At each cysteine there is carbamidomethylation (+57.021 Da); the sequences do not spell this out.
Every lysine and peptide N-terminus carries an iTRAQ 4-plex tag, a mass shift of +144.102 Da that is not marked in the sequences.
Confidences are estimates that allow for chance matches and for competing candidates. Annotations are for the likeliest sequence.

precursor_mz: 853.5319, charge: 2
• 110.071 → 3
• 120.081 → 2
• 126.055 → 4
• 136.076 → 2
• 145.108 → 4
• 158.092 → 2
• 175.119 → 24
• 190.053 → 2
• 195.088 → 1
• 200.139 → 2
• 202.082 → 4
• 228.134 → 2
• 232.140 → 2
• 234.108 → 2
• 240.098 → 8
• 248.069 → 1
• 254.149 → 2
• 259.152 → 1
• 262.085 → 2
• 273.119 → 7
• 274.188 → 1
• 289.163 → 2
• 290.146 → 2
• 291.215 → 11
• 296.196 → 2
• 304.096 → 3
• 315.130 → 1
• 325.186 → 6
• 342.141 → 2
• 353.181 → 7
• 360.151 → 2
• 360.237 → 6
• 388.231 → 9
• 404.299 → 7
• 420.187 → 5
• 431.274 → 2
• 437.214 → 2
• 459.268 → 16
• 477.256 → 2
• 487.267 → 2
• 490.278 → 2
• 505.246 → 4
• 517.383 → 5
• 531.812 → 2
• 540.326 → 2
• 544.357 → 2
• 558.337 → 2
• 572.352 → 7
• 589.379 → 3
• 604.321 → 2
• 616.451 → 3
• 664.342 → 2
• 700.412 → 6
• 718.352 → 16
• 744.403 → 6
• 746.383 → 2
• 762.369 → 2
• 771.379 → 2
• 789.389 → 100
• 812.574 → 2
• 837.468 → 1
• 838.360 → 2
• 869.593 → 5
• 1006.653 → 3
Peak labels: 291.215 = y1, 404.299 = y2, 517.383 = y3, 616.451 = y4, 812.574 = y6, 869.593 = y7, 1006.653 = y8, 232.140 = b1, 289.163 = b2, 388.231 = b3, 459.268 = b4, 572.352 = b5, 700.412 = b6, 837.468 = b7, 274.188 = y1-NH3, 487.267 = b9-H2O++, 360.237 = a3, 431.274 = a4, 544.357 = a5, 228.134 = int(GVA), 254.149 = int(GPV), 296.196 = int(PVV), 110.071 = Imm-H, 145.108 = cleaved tag
Shortlist:
1) SGVALQHGPVVLLK 0.99
Chemical formula: C73[13C]6H136N20[15N]2O19
Theoretical neutral mass: 1705.0494 Da
Precursor mass error: -0.1 ppm
Matched intensity: 30%
Backbone bonds with an ion: 12 of 13
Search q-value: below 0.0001
Protein match: Epididymis-specific alpha-mannosidase (Man2b2, O54782)
Location: 848-861
Neutral mass: 1705.049 Da
Residues whose order the peaks leave open: P9-V10

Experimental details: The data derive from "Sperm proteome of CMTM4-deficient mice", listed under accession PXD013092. Biological source: Mus musculus. Sample details: material: sperm; itraq mix: Cmtm4 knockout and wild type. The peptides come from proteins digested with trypsin. Note that the instrument was Q Exactive.